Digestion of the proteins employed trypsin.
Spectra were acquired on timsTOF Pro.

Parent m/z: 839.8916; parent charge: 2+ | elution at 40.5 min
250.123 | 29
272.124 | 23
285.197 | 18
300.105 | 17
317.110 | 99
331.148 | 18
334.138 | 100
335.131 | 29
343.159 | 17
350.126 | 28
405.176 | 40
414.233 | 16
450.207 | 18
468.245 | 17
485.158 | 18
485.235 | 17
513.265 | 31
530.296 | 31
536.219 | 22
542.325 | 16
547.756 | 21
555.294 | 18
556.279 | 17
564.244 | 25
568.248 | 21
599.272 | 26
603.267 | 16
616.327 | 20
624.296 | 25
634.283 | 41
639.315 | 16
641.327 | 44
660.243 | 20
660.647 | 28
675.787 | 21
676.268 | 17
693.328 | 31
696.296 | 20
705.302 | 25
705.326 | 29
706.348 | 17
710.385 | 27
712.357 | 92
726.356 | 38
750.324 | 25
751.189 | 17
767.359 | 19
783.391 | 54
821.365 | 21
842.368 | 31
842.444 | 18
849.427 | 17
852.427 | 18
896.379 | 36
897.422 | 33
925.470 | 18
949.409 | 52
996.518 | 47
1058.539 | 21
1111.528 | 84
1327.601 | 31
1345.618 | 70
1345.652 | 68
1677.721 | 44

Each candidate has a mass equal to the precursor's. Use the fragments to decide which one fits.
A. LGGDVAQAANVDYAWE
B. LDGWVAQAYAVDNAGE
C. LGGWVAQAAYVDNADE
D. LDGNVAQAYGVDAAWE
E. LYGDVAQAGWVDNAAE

Option A. How many b and y ions does each candidate match? 12 for A, 0 for B, 2 for C, 3 for D and 1 for E.

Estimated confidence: 99%
Identified fragments: y2 +WE at 334.138; y3 +A at 405.176; y4 +Y at 568.248; y7 +NVD at 896.379; b4 at 343.159; b6 +VA at 513.265; b7 +Q at 641.327; b8 +A at 712.357; b9 +A at 783.391; b11 +NV at 996.518; b12 +D at 1111.528; b14 +YA at 1345.652; y8-H2O at 949.409; b7-NH3 at 624.296; b14-H2O at 1327.601; internal GDV at 272.124